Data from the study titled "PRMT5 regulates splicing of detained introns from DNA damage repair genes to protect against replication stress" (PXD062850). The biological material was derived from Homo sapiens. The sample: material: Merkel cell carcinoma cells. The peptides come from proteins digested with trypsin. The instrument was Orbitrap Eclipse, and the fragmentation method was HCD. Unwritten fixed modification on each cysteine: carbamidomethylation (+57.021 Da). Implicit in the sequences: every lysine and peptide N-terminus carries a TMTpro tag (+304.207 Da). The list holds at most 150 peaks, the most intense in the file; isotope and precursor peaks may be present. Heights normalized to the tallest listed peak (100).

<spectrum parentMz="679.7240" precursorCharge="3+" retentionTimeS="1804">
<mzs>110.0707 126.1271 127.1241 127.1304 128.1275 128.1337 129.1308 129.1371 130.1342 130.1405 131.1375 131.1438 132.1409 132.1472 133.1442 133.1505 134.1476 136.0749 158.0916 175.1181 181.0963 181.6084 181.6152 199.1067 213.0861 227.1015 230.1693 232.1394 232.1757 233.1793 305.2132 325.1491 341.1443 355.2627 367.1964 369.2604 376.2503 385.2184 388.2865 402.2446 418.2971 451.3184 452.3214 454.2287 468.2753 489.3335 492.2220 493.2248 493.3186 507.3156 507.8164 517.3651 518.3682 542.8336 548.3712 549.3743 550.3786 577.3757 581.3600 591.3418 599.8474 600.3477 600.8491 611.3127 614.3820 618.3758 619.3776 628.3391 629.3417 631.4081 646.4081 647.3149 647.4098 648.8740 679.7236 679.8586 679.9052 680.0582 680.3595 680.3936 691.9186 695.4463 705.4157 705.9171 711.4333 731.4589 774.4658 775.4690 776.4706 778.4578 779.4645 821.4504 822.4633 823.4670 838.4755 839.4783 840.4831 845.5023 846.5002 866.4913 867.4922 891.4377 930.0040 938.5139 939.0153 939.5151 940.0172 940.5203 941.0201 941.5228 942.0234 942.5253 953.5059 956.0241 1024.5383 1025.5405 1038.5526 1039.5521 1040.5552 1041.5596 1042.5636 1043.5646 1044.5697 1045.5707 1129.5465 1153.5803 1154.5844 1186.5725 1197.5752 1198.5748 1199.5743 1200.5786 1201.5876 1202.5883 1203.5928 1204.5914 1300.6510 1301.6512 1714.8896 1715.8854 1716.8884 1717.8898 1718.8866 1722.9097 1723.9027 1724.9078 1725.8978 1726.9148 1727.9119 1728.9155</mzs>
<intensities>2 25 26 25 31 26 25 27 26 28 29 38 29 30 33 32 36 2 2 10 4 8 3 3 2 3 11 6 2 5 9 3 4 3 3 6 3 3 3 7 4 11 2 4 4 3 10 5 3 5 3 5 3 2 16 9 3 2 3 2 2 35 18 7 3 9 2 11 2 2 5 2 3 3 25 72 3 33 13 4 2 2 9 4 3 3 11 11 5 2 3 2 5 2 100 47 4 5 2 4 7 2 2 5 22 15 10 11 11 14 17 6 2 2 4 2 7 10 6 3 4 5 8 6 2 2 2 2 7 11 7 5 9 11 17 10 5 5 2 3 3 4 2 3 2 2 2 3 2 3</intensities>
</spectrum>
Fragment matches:
838.4755 y(7)
839.4783 y(7) isotope
131.1438 reporter
134.1476 reporter
600.3477 b(5)²⁺
680.0582 p³⁺ isotope
133.1442 reporter
133.1505 reporter
128.1275 reporter
132.1472 reporter
132.1409 reporter
131.1375 reporter
130.1405 reporter
129.1371 reporter
128.1337 reporter
130.1342 reporter
127.1241 reporter
127.1304 reporter
129.1308 reporter
126.1271 reporter
679.7236 p³⁺
600.8491 b(5)²⁺ isotope
628.3391 y(5)
175.1181 y(1)
305.2132 tag ion
705.4157 b(7)²⁺
611.3127 y(5)-NH3
402.2446 y(3)
369.2604 b(1)²⁺
507.3156 b(3)²⁺
1300.6510 y(11)
1301.6512 y(11) isotope
680.3936 p³⁺ 2nd isotope
454.2287 int LPEN
840.4831 y(7) 2nd isotope
705.9171 b(7)²⁺ isotope
341.1443 int PEN
1024.5383 y(9)
648.8740 b(6)²⁺
385.2184 y(3)-NH3
507.8164 b(3)²⁺ isotope
1153.5803 y(10)
591.3418 b(5)-H2O²⁺
629.3417 y(5) isotope
1025.5405 y(9) isotope
821.4504 y(7)-NH3
1154.5844 y(10) isotope
953.5059 y(8)
158.0916 y(1)-NH3
542.8336 b(4)²⁺
Peptide: KFEADPLPENIR [99%]
Formula: C80[13C]14H151N19[15N]4O26
Calculated mass: 2036.1552 Da
Share of listed intensity explained: 58%
Cleavages seen: 9 of 11
Protein match: Phosphatidylinositol 4-kinase type 2-beta (PI4K2B, Q8TCG2)
Location: 272-283
Species: Homo sapiens
Observed mass: 2036.150 Da
Residues whose order the peaks leave open: P8-E9, N10-I11